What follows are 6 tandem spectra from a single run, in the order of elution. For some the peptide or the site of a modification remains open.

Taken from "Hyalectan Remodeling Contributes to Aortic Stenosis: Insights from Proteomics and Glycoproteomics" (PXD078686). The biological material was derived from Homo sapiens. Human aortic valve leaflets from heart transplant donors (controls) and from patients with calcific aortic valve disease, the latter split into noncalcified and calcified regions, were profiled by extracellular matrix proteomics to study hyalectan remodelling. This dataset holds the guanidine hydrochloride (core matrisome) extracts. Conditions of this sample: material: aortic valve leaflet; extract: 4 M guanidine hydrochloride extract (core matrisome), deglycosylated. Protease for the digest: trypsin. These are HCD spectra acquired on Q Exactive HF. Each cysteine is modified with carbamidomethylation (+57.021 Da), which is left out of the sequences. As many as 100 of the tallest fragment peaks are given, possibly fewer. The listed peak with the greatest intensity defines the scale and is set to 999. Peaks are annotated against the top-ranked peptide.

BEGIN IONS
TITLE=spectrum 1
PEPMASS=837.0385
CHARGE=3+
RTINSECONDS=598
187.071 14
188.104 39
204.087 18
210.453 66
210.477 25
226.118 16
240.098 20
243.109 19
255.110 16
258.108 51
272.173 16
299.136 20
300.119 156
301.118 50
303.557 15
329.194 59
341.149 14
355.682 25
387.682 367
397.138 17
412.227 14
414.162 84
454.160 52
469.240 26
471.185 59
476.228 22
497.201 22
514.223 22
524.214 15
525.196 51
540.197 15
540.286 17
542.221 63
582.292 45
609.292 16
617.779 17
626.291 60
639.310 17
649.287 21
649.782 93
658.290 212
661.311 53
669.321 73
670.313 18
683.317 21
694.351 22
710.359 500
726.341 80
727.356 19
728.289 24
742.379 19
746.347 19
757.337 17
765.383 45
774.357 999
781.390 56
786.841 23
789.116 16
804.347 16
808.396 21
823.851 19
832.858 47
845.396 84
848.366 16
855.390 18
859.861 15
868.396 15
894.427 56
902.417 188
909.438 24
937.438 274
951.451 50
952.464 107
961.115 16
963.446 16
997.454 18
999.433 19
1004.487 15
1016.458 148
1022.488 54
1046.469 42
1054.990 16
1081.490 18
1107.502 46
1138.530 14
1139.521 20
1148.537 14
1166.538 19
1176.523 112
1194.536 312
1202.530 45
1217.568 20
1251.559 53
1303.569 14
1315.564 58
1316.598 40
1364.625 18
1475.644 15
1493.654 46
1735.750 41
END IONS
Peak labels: y2 = 272.173 | y3 = 329.194 | y4 = 476.228 | y6 = 661.311 | y7 = 774.357 | y7^2 = 387.682 | y8 = 845.396 | y9 = 902.417 | y10 = 1016.458 | y12 = 1202.530 | y13 = 1315.564 | y13^2 = 658.290 | y16^2 = 786.841 | b4 = 301.118 | b10 = 808.396 | b11 = 937.438 | b13 = 1107.502 | b14 = 1194.536 | b16 = 1364.625 | b17 = 1493.654 | b18^2 = 804.347 | b19^2 = 832.858 | b20 = 1735.750 | y5-64 = 540.286 | y7-64 = 710.359 | y7-17 = 757.337 | y7-64^2 = 355.682 | y8-64 = 781.390 | y10-64 = 952.464 | y10-17 = 999.433 | y12-64 = 1138.530 | y13-64^2 = 626.291 | y13-18^2 = 649.287 | y13-17^2 = 649.782 | b14-18 = 1176.523 | b17-18 = 1475.644 | b19-18^2 = 823.851 | b20-17^2 = 859.861 | a11 = 909.438 | a14 = 1166.538 | int. DA = 187.071 | int. AGP = 226.118 | int. P[+15.9949]GS-18 = 240.098 | int. NGA = 243.109 | int. P[+15.9949]GS = 258.108 | int. P[+15.9949]GQ = 299.136 | int. GEP[+15.9949] = 300.119 | int. DAGP = 341.149 | int. P[+15.9949]GEN = 414.162 | int. P[+15.9949]GENG = 471.185 | int. P[+15.9949]GENGA = 542.221 | int. PKGEP[+15.9949]G = 582.292
Suggested sequence: GDAGPAGPKGEP[+15.9949]GSP[+15.9949]GENGAP[+15.9949]GQM[+15.9949]GPR
Assignment confidence: favoured, 75%
Measured neutral mass: 2508.094 Da

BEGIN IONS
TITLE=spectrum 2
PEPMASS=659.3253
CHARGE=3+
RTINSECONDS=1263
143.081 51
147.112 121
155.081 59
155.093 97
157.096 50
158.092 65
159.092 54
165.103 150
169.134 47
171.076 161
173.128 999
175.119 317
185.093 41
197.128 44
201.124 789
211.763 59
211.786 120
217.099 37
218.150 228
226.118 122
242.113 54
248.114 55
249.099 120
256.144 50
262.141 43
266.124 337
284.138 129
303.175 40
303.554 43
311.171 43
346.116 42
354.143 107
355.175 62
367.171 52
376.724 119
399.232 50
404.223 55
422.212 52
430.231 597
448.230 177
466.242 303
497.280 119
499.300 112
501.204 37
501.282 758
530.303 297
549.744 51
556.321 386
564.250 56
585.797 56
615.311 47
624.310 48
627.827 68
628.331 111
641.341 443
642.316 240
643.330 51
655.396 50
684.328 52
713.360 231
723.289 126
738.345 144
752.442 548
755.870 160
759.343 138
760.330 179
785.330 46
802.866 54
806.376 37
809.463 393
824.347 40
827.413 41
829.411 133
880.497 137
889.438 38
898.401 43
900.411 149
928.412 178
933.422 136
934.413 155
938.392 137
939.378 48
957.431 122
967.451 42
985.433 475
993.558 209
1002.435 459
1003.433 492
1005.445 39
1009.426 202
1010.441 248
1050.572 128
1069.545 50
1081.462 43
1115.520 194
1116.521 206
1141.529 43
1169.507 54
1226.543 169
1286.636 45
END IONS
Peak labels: y1 = 147.112 | y2 = 218.150 | y3 = 404.223 | y4 = 501.282 | y6 = 713.360 | y10 = 1069.545 | y11^2 = 585.797 | y14^2 = 755.870 | b2 = 266.124 | b3 = 367.171 | b4 = 466.242 | b7 = 806.376 | b14^2 = 738.345 | y2-17 = 201.124 | b2-18 = 248.114 | b2-17 = 249.099 | b4-18 = 448.230 | int. PWA = 355.175 | Imm-W = 159.092
Suggested sequence: HQTVPQN[+0.9840]TGGKNPDPWAK
Assignment confidence: probable, 90%
Also possible: HQTVPQ[+0.9840]NTGGKNPDPWAK - outside chance, 10%
PTMs: deamidation on N7 | Mass error: -0.4 ppm | Bond coverage: 10 of 17 | Organism: Homo sapiens | Measured neutral mass: 1974.954 Da | Residues whose order the peaks leave open: H1-Q2, P5-N7, G9-N12, P13-D14

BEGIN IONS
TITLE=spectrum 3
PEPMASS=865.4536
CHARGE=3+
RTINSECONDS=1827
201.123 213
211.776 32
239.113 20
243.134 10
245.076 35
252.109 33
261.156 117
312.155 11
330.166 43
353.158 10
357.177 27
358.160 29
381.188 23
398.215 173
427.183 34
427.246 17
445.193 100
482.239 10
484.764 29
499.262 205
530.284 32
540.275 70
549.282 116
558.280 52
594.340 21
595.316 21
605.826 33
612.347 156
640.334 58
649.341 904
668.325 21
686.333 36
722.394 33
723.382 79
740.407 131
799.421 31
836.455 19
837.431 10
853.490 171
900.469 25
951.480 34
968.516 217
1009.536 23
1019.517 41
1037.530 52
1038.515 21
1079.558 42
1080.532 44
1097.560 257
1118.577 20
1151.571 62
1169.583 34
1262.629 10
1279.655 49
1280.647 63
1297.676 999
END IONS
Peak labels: y18^2 = 1079.558 | precursor^2 = 1297.676
Suggested sequence: PNKPGVYARVSRFVTWIEGMMR
Assignment confidence: outside chance, 35%
Measured neutral mass: 2593.339 Da

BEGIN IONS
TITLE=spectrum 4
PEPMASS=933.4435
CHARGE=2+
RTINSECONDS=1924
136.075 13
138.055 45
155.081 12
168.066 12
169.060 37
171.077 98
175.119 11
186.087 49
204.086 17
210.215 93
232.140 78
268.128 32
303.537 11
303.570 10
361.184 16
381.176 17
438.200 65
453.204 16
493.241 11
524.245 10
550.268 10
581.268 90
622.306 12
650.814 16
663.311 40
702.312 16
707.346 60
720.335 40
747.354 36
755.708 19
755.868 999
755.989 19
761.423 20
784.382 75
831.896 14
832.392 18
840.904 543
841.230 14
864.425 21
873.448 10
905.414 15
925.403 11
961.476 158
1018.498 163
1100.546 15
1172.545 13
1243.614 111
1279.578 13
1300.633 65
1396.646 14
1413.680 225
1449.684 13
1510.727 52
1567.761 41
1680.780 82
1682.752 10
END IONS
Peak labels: y1 = 175.119 | y2 = 232.140 | y3 = 361.184 | y4 = 524.245 | y5 = 581.268 | y8 = 864.425 | y9 = 961.476 | y10 = 1018.498 | y12 = 1243.614 | y12^2 = 622.306 | y13 = 1300.633 | y13^2 = 650.814 | y14 = 1413.680 | y14^2 = 707.346 | y15 = 1510.727 | y15^2 = 755.868 | y16 = 1567.761 | y16^2 = 784.382 | y17 = 1680.780 | y17^2 = 840.904 | b2 = 186.087 | b5 = 453.204 | b8 = 720.335 | b10 = 905.414 | b13 = 1172.545 | y14-17 = 1396.646 | y15-17^2 = 747.354 | y17-18^2 = 831.896 | y17-17^2 = 832.392 | b2-17 = 169.060 | b8-18 = 702.312 | int. GP = 155.081 | int. P[+15.9949]G = 171.077 | int. P[+15.9949]GP = 268.128 | int. P[+15.9949]GPP[+15.9949] = 381.176 | int. P[+15.9949]GPP[+15.9949]G = 438.200 | int. PP[+15.9949]GPQ = 493.241 | Imm-Y = 136.075
Suggested sequence: GQP[+15.9949]GPP[+15.9949]GPQGPP[+15.9949]GIGYEGR
Assignment confidence: favoured, 75%
Measured neutral mass: 1864.872 Da

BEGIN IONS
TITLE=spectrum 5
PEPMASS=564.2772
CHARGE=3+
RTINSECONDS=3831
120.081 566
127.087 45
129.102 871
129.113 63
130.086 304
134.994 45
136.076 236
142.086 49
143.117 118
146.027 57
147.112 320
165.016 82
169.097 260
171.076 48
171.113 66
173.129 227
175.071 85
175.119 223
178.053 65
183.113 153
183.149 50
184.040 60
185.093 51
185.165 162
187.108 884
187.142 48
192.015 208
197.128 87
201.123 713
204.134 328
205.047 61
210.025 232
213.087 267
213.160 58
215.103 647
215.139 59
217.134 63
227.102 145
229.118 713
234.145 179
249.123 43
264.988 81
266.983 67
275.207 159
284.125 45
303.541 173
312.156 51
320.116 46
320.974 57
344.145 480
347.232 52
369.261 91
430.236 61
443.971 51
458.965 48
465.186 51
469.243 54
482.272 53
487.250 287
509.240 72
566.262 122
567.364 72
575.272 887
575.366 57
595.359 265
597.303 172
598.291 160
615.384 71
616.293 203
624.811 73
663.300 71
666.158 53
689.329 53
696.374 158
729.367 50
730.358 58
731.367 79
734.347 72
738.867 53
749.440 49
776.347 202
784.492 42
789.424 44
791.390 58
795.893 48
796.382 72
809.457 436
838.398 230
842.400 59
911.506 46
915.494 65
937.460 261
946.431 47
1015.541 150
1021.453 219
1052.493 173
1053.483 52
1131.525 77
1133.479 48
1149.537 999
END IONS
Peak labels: y1 = 147.112 | y2 = 204.134 | y4 = 430.236 | y5 = 487.250 | y6 = 616.293 | y7 = 729.367 | y9 = 915.494 | y10 = 1052.493 | y11 = 1149.537 | y11^2 = 575.272 | y12^2 = 624.811 | y13^2 = 689.329 | y14^2 = 738.867 | y15^2 = 796.382 | b2 = 215.103 | b7 = 776.347 | y1-18 = 129.102 | y1-17 = 130.086 | y5-18 = 469.243 | y6-18 = 598.291 | y11-18 = 1131.525 | y11-18^2 = 566.262 | y14-17^2 = 730.358 | a2 = 187.108 | int. EGP = 284.125 | int. DVE = 344.145 | int. PD[+21.9819]VSLE = 663.300
Suggested sequence: VDVEVPDVSLEGPEGK plus a sodium ion in place of a proton (+21.982 Da), site not determined
Assignment confidence: probable, 90%
Organism: Homo sapiens | Measured neutral mass: 1689.810 Da

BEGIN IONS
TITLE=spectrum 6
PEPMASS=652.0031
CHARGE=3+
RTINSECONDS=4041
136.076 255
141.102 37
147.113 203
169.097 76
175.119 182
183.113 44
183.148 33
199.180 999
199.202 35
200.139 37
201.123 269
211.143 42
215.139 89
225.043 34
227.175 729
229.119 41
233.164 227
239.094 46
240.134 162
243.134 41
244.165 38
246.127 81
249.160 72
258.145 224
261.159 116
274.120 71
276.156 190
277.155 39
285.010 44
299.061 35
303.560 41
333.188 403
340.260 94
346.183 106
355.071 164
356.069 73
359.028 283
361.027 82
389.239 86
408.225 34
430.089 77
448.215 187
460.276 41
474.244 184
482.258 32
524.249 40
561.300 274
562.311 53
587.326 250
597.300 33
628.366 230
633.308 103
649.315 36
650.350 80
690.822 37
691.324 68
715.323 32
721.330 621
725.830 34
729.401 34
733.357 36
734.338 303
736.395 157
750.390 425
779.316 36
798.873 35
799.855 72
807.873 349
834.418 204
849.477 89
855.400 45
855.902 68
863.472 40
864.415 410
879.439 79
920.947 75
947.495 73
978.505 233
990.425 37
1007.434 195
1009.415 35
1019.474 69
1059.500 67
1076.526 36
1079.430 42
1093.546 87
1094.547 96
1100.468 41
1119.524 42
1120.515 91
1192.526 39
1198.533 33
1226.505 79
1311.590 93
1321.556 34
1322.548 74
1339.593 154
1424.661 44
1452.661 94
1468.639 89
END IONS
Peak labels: no ion series assigned
Suggested sequence: no confident match
Measured neutral mass: 1952.987 Da